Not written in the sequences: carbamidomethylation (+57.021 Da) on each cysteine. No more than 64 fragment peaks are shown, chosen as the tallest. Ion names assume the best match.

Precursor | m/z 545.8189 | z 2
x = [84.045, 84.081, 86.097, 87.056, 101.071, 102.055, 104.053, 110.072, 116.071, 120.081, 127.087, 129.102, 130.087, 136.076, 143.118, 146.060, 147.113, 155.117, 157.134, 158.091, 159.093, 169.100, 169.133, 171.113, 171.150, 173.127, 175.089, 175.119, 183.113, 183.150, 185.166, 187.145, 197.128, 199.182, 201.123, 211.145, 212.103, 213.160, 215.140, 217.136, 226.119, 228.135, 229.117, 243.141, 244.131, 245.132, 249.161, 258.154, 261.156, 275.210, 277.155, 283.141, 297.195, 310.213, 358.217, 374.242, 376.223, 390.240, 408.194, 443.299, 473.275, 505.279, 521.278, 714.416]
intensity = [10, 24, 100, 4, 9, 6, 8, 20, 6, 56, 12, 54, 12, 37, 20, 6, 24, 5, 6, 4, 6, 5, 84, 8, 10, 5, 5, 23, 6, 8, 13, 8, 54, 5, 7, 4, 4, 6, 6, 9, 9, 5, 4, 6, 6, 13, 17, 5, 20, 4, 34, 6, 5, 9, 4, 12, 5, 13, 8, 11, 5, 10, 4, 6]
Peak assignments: 84.081 imm(K-NH3), 86.097 imm(L/I), 87.056 imm(N), 104.053 imm(M), 129.102 y1-H2O, 130.087 y1-NH3, 136.076 imm(Y), 147.113 y1, 169.133 a2, 185.166 int. VI-CO, 197.128 b2, 213.160 int. VI, 217.136 int. IM-CO, 228.135 int. LN, 244.131 y2-NH3, 245.132 int. IM, 249.161 int. IY-CO, 261.156 y2, 277.155 int. IY, 310.213 b3, 358.217 int. IML, 374.242 y3, 376.223 int. VIY, 390.240 int. IYI, 408.194 int. YIM, 473.275 b4, 505.279 y4, 521.278 int. IYIM
Match: PVIYIMLNK [high]
Modifications: none | Precursor mass error: -2.2 ppm | Explained intensity: 65% | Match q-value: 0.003 | From protein: Rhodopsin (Rho, P15409) | Location: 303-311 | Order taken from the database: P1-V2

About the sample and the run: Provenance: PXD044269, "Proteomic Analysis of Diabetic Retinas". The sample under study is from Mus musculus. The study asks how diabetes changes the retinal proteome and O-glycoproteome in mice. Retinas from streptozotocin-induced diabetic and vehicle-treated control mice were taken 12 weeks after injection and analysed by global GeLC-MS/MS proteomics, with a separate O-glycan enriched workflow. Sample conditions: strain: C57BL/6J; material: retina; extract: global proteome (no glycan enrichment). Cleavage enzyme: trypsin. MS/MS on LTQ Orbitrap Velos, fragmentation by HCD.